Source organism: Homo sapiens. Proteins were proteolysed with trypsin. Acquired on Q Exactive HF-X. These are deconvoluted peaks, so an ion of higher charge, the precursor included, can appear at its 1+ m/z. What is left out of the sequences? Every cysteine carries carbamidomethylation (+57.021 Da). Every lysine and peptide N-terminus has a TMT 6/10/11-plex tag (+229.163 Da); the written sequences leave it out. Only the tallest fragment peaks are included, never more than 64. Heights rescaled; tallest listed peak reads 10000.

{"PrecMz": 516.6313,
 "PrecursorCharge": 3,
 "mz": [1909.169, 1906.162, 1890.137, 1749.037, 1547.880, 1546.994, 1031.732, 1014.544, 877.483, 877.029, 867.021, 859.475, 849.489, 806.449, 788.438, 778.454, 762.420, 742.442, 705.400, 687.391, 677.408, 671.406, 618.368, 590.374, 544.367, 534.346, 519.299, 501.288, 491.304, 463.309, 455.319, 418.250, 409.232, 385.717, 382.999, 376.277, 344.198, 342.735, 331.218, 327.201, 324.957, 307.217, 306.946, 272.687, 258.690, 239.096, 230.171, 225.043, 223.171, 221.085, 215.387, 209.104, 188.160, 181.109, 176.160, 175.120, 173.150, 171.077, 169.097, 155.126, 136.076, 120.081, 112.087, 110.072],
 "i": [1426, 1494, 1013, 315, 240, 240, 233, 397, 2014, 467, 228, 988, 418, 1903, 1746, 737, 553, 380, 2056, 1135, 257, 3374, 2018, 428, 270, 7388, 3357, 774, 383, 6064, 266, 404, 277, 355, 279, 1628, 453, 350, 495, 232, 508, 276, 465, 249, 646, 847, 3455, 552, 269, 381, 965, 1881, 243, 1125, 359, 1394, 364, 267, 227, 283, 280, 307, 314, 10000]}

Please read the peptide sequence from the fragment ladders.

The precursor appears at m/z 516.6313 with charge 3+; its neutral mass is 1546.872 Da.

y ions, from the C-terminus, starting at water plus a proton (19.018):
y1 376.277: +357.259 = K(+229.16)
y2 463.309: +87.032 = S
y3 534.346: +71.037 = A
y4 671.406: +137.060 = H
y5 742.442: +71.036 = A
From the last y ion to the whole peptide (MH+): 805.44 = a stretch of undetermined residues

b ladder (N-terminus first), start = proton (1.007):
b1 331.218: +330.211 = T with the terminal +229.16
b2 418.250: +87.032 = S
b3 519.299: +101.049 = T
b4 618.368: +99.069 = V
b5 705.400: +87.032 = S
b6 806.449: +101.049 = T
b7 877.483: +71.034 = A
b8 1014.544: +137.061 = H
Remaining mass between the last b ion and MH+ - H2O: 515.32 = a stretch of undetermined residues

Spectrum assigned to TSTVSTAHASK (calc. 1546.872 Da).

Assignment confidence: 99%
Peak labels: H immonium 110.072, y(3) 534.346, y(2) 463.309, intact tag 230.171, y(4) 671.406, b(3) 519.299, b(5) 705.400, b(4) 618.368, b(7) 877.483, b(6) 806.449, int AH 209.104, b(6)-18 788.438, y(1) 376.277, b(5)-18 687.391, int AH-28 181.109, b(7)-18 859.475, b(3)-18 501.288, a(6) 778.454, b(1) 331.218, a(4) 590.374, a(7) 849.489, b(2) 418.250, b(8) 1014.544, a(3) 491.304, y(5) 742.442, a(5) 677.408, p 1547.880, y(4)-18^2+ 327.201